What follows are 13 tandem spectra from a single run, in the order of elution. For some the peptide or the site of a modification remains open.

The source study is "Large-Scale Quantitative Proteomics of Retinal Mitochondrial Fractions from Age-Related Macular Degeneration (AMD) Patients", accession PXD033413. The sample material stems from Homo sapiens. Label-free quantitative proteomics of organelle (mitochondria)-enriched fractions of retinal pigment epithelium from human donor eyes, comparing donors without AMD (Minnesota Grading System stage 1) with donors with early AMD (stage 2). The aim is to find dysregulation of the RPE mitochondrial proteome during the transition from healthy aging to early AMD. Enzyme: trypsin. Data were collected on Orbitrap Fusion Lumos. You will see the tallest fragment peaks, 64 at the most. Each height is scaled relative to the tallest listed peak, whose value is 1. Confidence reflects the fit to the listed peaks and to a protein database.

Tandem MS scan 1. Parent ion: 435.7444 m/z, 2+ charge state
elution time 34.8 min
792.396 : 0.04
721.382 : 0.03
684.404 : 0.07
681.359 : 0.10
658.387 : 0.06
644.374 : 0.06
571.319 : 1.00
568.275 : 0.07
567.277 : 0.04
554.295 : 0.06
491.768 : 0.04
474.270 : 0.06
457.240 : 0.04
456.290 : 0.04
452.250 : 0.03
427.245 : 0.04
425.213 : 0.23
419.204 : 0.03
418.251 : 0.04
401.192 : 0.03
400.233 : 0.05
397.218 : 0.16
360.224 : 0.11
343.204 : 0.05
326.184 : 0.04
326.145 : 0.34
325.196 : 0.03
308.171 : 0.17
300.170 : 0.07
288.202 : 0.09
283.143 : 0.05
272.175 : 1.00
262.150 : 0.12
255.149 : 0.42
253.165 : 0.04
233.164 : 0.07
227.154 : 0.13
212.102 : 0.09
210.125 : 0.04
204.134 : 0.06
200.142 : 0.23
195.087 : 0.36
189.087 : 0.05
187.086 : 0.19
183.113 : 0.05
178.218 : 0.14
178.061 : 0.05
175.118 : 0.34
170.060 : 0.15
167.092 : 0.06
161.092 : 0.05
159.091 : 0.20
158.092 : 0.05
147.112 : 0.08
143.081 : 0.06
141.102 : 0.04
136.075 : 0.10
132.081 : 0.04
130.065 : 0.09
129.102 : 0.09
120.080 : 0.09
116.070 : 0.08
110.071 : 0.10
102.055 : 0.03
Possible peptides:
* WLPNNVK - 50%
* WIPNNVK - 50%
Mass alone cannot separate the I and L versions.
Fragment matches (best match): 129.102 = y1-H2O, 147.112 = y1, 159.091 = imm(W), 272.175 = a2, 300.170 = b2, 326.145 = int(PNN), 360.224 = y3, 397.218 = b3, 425.213 = int(PNNV), 457.240 = y4-NH3, 474.270 = y4, 554.295 = y5-NH3, 571.319 = y5, 684.404 = y6

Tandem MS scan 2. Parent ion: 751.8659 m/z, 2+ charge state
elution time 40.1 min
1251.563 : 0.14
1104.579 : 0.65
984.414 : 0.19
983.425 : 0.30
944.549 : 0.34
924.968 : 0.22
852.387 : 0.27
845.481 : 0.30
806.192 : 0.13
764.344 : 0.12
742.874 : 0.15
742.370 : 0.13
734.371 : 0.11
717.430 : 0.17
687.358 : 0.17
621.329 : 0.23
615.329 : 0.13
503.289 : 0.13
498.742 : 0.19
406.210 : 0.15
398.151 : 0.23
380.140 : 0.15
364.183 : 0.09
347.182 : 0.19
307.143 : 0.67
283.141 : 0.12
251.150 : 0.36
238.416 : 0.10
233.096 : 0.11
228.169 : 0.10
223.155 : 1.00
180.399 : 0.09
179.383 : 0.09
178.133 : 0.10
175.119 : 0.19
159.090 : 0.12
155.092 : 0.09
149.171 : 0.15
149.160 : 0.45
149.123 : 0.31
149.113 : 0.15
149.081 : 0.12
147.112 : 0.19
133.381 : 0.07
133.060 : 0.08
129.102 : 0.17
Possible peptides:
* EMHC[Carbamidomethyl]VQTIASVAR with an M+1 precursor - 99%
Fragment matches: 175.119 = y1, 233.096 = a2, 380.140 = b3-H2O, 398.151 = b3, 503.289 = y5, 621.329 = y11^2+, 717.430 = y7, 742.370 = p-H2O^2+, 742.874 = p-H2O^2+ iso1, 845.481 = y8, 944.549 = y9, 1104.579 = y10

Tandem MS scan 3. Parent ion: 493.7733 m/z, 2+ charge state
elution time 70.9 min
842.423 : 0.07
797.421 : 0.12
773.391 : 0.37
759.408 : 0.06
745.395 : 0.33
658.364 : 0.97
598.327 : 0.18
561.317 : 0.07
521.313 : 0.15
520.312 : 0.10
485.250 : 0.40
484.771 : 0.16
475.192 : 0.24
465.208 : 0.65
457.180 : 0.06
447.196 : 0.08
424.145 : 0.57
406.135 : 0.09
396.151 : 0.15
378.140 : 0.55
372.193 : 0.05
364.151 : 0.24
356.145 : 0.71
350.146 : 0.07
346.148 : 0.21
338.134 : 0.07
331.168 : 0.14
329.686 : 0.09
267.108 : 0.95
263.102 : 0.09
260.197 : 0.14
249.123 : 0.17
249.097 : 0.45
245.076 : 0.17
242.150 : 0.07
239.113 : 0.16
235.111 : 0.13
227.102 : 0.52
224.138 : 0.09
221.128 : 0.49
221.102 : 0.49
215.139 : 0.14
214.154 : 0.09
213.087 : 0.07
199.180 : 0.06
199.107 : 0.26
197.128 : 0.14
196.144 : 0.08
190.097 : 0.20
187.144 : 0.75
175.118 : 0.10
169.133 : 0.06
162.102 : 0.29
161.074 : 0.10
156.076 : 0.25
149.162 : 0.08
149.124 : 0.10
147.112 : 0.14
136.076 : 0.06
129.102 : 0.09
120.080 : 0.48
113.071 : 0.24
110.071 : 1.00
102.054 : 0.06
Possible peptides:
* QLFLGGVD[Dehydrated]R - 40%
Fragment matches: 120.080 = imm(F), 175.118 = y1, 214.154 = a2, 224.138 = b2-H2O, 242.150 = b2, 372.193 = b3-NH3, 484.771 = p-H2O^2+, 485.250 = y5, 598.327 = y6, 745.395 = y7

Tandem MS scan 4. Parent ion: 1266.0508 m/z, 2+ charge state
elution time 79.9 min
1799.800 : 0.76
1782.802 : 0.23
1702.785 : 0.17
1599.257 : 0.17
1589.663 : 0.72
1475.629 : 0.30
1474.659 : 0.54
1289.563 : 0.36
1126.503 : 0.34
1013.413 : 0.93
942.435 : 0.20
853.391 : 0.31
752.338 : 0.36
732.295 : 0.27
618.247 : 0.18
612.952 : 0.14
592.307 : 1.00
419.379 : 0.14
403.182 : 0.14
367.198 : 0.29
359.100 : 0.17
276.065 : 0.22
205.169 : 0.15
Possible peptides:
* GALC[Carbamidomethyl]DTNPLN[Deamidated]GQYIC[Carbamidomethyl]TC[Carbamidomethyl]PQGYK - 85%
* GALC[Carbamidomethyl]DTNPLNGQ[Deamidated]YIC[Carbamidomethyl]TC[Carbamidomethyl]PQGYK - 5%
The doubt is over which residue is modified.
Fragment matches (best match): 276.065 = int(C[Carbamidomethyl]D), 367.198 = y3, 592.307 = y5, 618.247 = b6, 732.295 = b7, 752.338 = y6, 853.391 = y7, 942.435 = b9, 1013.413 = y8, 1126.503 = y9, 1289.563 = y10, 1474.659 = y12, 1589.663 = y13, 1782.802 = y15-NH3, 1799.800 = y15

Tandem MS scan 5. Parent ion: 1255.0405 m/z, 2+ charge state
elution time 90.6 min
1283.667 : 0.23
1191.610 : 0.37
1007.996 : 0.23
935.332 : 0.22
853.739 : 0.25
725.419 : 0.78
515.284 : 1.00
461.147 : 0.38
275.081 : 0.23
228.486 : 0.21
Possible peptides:
* NC[Carbamidomethyl]GEIFC[Carbamidomethyl]NAC[Carbamidomethyl]SDNELPLPSSPK - 60%
Fragment matches: 275.081 = b2, 461.147 = b4, 515.284 = y5, 725.419 = y7, 1283.667 = y12

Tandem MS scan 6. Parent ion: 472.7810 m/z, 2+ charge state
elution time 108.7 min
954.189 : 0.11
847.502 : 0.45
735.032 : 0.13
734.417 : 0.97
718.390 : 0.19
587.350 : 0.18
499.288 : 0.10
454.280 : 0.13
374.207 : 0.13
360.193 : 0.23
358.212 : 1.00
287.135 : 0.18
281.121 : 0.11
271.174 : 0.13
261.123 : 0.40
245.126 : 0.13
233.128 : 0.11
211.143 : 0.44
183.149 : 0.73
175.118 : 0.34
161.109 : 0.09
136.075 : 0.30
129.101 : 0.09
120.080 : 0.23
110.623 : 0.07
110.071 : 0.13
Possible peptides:
* PLFDALLR - 95%
Fragment matches: 120.080 = imm(F), 175.118 = y1, 183.149 = a2, 211.143 = b2, 271.174 = y2-NH3, 358.212 = b3, 587.350 = y5, 734.417 = y6, 847.502 = y7

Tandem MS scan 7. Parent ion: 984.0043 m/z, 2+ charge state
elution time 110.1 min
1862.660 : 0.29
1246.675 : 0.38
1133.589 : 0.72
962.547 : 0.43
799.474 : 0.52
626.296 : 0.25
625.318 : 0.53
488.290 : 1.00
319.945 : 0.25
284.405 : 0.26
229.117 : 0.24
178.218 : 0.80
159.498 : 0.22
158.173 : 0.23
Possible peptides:
* SFSRN[Deamidated]QLGNYPTLPLMK - 65%
* SFSRNQ[Deamidated]LGNYPTLPLMK - 10%
Fragment matches (best match): 488.290 = y4, 799.474 = y7, 962.547 = y8, 1133.589 = y10, 1246.675 = y11

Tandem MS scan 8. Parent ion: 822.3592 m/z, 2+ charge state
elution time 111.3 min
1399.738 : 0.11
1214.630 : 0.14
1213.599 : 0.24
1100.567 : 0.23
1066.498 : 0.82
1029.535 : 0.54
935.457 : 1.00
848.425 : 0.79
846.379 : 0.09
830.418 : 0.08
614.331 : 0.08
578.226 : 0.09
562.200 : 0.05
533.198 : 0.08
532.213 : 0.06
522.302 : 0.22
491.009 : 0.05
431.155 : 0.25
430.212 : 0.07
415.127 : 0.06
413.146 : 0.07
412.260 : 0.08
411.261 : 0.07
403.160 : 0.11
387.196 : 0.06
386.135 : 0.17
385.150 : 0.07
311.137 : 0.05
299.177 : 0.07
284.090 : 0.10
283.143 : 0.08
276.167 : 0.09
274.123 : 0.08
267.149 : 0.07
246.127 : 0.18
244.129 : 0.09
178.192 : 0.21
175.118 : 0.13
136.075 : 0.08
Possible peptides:
* N[Ammonia-loss]GEFFMSPNDFVTR - 70%
Fragment matches: 175.118 = y1, 276.167 = y2, 284.090 = b3, 403.160 = a4, 413.146 = b4-H2O, 431.155 = b4, 522.302 = y4, 578.226 = b5, 830.418 = y7-H2O, 848.425 = y7, 935.457 = y8, 1066.498 = y9

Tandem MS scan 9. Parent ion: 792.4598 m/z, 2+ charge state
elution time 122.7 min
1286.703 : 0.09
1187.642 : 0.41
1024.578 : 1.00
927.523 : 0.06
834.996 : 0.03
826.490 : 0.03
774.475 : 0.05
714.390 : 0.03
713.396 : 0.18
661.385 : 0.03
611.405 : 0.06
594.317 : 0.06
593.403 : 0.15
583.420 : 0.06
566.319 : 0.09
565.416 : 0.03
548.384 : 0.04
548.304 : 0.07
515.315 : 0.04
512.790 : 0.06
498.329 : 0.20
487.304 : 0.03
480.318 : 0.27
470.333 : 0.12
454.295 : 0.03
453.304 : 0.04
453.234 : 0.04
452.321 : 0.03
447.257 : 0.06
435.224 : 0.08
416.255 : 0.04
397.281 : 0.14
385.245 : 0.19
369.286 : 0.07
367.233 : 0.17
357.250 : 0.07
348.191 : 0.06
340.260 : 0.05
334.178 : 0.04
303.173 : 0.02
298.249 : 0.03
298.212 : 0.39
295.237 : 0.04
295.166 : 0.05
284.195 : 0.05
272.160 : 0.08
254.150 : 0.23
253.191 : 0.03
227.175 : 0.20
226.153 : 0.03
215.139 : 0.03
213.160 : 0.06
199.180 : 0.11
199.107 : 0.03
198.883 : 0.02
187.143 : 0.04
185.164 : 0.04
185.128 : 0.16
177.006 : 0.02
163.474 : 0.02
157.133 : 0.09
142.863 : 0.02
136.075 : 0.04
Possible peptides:
* ALLVYPTLPEALQR - 99%
Fragment matches: 136.075 = imm(Y), 157.133 = a2, 185.128 = b2, 185.164 = int(LV-CO), 187.143 = int(TL-CO), 199.107 = int(PT), 199.180 = int(LL-CO), 213.160 = int(LV), 215.139 = int(TL), 227.175 = int(LL), 298.212 = b3, 303.173 = y2, 369.286 = a4, 397.281 = b4, 416.255 = y3, 487.304 = y4, 512.790 = y9^2+, 594.317 = y10^2+, 713.396 = y6, 826.490 = y7, 927.523 = y8, 1024.578 = y9, 1187.642 = y10, 1286.703 = y11

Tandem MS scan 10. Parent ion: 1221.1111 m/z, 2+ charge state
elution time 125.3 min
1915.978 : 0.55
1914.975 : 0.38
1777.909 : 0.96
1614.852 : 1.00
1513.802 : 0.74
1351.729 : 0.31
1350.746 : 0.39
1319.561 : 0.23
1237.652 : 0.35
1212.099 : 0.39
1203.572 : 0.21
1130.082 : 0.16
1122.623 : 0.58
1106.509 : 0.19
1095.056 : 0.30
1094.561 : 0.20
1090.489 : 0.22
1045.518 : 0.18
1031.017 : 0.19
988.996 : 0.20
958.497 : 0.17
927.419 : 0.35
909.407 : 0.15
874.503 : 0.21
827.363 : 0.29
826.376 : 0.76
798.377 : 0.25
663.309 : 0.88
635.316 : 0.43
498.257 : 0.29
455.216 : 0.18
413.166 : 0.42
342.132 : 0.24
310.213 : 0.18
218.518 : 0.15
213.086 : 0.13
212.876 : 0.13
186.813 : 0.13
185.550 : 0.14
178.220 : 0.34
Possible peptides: no peptide assigned

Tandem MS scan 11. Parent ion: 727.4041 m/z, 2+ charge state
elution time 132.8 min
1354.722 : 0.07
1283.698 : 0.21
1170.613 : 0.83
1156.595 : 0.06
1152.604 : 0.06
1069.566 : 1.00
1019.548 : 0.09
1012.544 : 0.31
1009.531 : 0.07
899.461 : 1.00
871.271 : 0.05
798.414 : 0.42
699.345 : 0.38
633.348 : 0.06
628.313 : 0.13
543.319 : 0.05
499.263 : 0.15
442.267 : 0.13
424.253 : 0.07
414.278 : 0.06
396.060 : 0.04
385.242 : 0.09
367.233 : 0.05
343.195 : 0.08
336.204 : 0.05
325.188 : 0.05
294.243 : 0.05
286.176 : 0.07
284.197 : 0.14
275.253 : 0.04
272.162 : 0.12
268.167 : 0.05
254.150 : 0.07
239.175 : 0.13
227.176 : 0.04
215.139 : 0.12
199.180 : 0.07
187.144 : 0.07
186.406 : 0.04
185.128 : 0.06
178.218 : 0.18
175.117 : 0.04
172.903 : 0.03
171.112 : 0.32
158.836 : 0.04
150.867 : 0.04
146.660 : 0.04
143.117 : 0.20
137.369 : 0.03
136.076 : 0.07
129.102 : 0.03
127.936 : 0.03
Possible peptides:
* VALTGLTVAEYFR[Methyl] - 75%
Fragment matches: 136.076 = imm(Y), 143.117 = a2, 171.112 = b2, 185.128 = int(AL), 187.144 = int(LT-CO), 215.139 = int(LT), 254.150 = int(LTG-H2O), 268.167 = int(ALT-H2O), 272.162 = int(LTG), 284.197 = b3, 286.176 = int(ALT), 336.204 = y2, 343.195 = int(ALTG), 367.233 = b4-H2O, 385.242 = b4, 424.253 = b5-H2O, 442.267 = b5, 499.263 = y3, 628.313 = y4, 633.348 = y11-H2O^2+, 699.345 = y5, 798.414 = y6, 899.461 = y7, 1012.544 = y8, 1069.566 = y9, 1152.604 = y10-H2O, 1170.613 = y10, 1283.698 = y11, 1354.722 = y12

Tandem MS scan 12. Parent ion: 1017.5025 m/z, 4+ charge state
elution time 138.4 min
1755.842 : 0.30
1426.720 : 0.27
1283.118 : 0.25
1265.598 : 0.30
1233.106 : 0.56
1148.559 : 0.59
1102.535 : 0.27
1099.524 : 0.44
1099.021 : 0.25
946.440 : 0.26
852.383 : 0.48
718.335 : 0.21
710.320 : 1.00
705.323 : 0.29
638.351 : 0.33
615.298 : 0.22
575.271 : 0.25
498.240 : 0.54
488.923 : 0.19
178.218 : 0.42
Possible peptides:
* WKGENVATTEVADTVGLVDFVQEVNVYGVHVPDHEGR with an M+1 precursor - 60%
Fragment matches: 498.240 = y4, 710.320 = y6, 946.440 = y8, 1102.535 = y10, 1233.106 = y22^2+, 1265.598 = y11

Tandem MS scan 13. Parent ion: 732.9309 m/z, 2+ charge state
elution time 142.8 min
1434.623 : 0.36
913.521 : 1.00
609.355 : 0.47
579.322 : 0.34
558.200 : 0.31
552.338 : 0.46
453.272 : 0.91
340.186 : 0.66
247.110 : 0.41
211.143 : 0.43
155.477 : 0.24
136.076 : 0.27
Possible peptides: unidentified